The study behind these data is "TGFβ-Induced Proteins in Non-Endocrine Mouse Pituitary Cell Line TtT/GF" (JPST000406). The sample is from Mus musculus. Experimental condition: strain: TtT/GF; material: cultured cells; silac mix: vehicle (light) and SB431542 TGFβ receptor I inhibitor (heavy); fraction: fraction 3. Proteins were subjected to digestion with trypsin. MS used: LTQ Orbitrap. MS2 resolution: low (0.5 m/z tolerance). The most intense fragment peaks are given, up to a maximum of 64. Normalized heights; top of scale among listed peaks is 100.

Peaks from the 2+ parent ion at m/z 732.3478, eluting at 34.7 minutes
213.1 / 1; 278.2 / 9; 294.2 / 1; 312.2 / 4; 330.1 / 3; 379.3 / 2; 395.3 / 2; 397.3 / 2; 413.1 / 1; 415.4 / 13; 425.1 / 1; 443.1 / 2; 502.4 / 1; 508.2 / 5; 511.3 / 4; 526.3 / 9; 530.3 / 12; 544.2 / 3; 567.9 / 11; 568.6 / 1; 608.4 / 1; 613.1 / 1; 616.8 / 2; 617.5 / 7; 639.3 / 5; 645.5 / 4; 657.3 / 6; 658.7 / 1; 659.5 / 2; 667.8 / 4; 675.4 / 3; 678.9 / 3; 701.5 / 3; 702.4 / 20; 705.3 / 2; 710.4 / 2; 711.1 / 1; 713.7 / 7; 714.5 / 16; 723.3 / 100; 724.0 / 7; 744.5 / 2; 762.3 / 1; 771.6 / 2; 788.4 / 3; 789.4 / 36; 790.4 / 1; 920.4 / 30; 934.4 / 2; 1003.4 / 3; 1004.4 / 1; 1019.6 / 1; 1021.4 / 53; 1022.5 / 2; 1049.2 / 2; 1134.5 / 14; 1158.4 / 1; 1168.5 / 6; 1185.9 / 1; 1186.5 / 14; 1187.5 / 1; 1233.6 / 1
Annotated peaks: y2 at 278.2; b3-H2O at 312.2; b3 at 330.1; y3 at 415.4; b4 at 443.1; y9++ at 511.3; b5-H2O at 526.3; y4 at 530.3; b5 at 544.2; y10++ at 567.9; y11++ at 617.5; y5 at 645.5; b6-H2O at 657.3; y12++ at 667.8; b6 at 675.4; y6 at 702.4; parent-H2O++ at 723.3; y7 at 789.4; y7 M+1 at 790.4; y8 at 920.4; b9 at 934.4; y9-H2O at 1003.4; y9 at 1021.4; y9 M+1 at 1022.5; y10 at 1134.5; b11-H2O at 1168.5; b11 at 1186.5; b11 M+1 at 1187.5
Candidate sequences:
1) ETVITMSGDDHPR(+6.02): 0.99
Mods: a heavy SILAC label on R13; Chemical formula: C53[13C]6H96N18O23S; Theoretical neutral mass: 1462.6818 Da; Precursor mass error: -0.5 ppm; Explained intensity: 81%; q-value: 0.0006; Protein: Prolow-density lipoprotein receptor-related protein 1 (Lrp1, Q91ZX7); Position in protein: 2324-2336; Observed mass: 1462.681 Da; Residues whose order the peaks leave open: P12-R13